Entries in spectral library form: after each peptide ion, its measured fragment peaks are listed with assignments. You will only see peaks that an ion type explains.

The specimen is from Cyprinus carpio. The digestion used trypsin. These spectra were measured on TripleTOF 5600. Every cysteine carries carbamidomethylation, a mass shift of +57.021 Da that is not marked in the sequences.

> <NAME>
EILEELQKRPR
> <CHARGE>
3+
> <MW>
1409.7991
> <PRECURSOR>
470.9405
102.06[0.02] <a1>
175.12[0.02] <y1>
215.14[0.30] <a2>
231.10[0.02] <internal EE-CO>
243.13[0.10] <b2>
259.09[0.04] <internal EE>
272.18[0.07] <y2>
338.21[0.05] <b3-H2O>
342.72[0.02] <y5++>
372.18[0.02] <internal LEE>
390.23[0.08] <y9+++>
390.75[0.02] <y6-NH3++>
399.26[0.16] <y6++>
411.25[0.03] <y3-NH3>
454.78[0.04] <y7-H2O++>
463.78[0.42] <y7++>
464.94[0.12] <precursor-H2O+++>
519.30[0.15] <y8-H2O++>
519.79[0.06] <y8-NH3++>
528.30[0.82] <y8++>
539.35[0.06] <y4-NH3>
575.84[0.03] <y9-H2O++>
576.34[0.08] <y9-NH3++>
584.84[1.00] <y9++>
667.40[0.08] <y5-NH3>
780.49[0.04] <y6-NH3>
909.53[0.02] <y7-NH3>
P(correct): 99%

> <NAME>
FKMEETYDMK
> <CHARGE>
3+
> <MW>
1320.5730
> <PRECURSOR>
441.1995
104.06[0.15] <Imm-M>
120.08[0.79] <Imm-F>
129.10[0.79] <y1-H2O>
136.08[0.41] <Imm-Y>
147.11[0.52] <y1>
258.16[0.24] <b2-H2O>
276.17[0.24] <b2>
278.15[1.00] <y2>
380.14[0.36] <internal TYD>
393.18[0.58] <y3>
407.21[0.20] <b3>
536.25[0.20] <b4>
556.24[0.80] <y4>
587.77[0.21] <y9++>
657.29[0.58] <y5>
665.31[0.20] <b5>
766.35[0.15] <b6>
786.34[0.15] <y6>
897.38[0.15] <y7-H2O>
915.38[0.16] <y7>
P(correct): 99%

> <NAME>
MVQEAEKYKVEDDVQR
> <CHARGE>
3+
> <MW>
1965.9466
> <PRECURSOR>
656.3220
104.05[0.09] <Imm-M>
175.12[0.09] <y1>
203.12[0.25] <a2>
359.17[0.09] <b3>
385.22[0.09] <y3-NH3>
402.24[0.20] <y3>
517.28[0.19] <y4>
632.30[0.38] <y5>
640.34[0.09] <y10++>
704.86[0.09] <y11++>
743.33[0.09] <y6-H2O>
761.34[0.48] <y6>
804.89[0.19] <y13++>
859.91[0.09] <y14-H2O++>
860.41[1.00] <y7>
887.91[0.06] <b15-H2O++>
988.50[0.28] <y8>
1151.59[0.37] <y9>
1479.77[0.06] <y12>
1736.86[0.12] <y14>
1835.88[0.06] <y15>
P(correct): 99%